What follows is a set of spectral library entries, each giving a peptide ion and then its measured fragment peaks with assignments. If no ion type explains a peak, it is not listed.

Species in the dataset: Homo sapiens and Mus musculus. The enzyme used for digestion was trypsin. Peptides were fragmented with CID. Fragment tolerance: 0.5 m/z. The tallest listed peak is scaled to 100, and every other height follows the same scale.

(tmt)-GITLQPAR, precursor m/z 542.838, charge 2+
175.1  18 y1
287.2  10 b1
326.1  26 y3-NH3
343.1  15 y3
372.1  10 a2
400.1  16 b2
471.1  5 y4
473.2  7 a3
501.2  17 b3
533.9  22 p-H2O^2+
584.2  9 y5
614.3  21 b4
615.5  5 b4 iso1
685.2  20 y6
714.3  6 a5
742.4  100 b5
798.5  8 y7
882.4  7 a7
910.7  43 b7
Posterior probability: 99%